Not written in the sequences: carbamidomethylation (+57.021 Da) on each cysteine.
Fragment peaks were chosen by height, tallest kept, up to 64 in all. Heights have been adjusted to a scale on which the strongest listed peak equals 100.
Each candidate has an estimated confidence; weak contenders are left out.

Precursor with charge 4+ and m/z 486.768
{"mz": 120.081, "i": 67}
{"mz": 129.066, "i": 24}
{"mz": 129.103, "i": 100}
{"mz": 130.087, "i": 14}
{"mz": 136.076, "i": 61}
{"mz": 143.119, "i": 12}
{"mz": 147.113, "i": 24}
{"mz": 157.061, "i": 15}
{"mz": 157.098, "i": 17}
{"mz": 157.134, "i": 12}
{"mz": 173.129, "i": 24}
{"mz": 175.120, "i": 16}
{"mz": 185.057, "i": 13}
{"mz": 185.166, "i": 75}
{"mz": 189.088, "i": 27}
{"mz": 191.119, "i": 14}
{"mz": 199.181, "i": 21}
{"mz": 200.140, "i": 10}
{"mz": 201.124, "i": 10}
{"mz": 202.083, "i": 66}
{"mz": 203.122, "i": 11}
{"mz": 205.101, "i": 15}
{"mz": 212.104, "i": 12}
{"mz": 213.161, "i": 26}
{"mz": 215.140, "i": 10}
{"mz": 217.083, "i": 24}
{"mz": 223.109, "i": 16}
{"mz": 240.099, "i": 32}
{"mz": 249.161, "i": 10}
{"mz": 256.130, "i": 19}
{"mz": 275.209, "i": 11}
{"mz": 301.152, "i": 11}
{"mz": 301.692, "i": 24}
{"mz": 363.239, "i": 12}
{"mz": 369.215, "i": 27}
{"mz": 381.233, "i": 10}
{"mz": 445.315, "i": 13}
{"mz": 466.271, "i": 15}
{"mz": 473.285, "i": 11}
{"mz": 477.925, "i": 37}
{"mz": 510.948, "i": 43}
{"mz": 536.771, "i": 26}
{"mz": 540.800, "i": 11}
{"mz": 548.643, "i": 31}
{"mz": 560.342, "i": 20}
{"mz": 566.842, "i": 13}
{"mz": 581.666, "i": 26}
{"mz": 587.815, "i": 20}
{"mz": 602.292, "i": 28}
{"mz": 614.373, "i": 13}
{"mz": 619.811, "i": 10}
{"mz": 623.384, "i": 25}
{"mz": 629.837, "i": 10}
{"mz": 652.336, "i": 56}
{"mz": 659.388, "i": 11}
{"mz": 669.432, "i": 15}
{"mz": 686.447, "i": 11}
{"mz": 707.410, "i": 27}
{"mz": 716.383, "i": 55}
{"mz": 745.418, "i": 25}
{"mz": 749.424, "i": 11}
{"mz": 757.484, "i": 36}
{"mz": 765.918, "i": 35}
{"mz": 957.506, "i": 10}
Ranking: {"SNVIVKENETLDSALRR": "very high"}
Modified residues: none; Chemical formula: C81H142N26O29; Monoisotopic mass: 1943.0436 Da; Precursor neutral mass: 1943.043 Da
Peak identities: 175.120 [y1+ +R]; 301.692 [y5++]; 466.271 [y8++ +TLD]; 587.815 [y10++ +NE]; 652.336 [y11++ +E]; 716.383 [y12++ +K]; 477.925 [y12+++]; 765.918 [y13++ +V]; 510.948 [y13+++]; 548.643 [y14+++ +I]; 581.666 [y15+++ +V]; 202.083 [b2+ +SN]; 301.152 [b3+ +V]; 185.057 [b2-NH3+]; 623.384 [b6-H2O+]
Likely co-fragmented peptide: EQMDSYFDGLKK [z=3] - 147.113 [y1+]; 275.209 [y2+]; 445.315 [y4+]; 560.342 [y5+]; 707.410 [y6+]; 957.506 [y8+]

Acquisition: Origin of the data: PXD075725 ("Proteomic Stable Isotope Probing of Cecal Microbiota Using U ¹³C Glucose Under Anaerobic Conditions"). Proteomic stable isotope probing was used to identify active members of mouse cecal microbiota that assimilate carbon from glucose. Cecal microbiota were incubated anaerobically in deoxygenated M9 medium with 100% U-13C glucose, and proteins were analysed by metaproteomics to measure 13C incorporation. Enzymatic digestion was performed using trypsin. How were the spectra acquired? On Orbitrap Fusion Lumos, using HCD.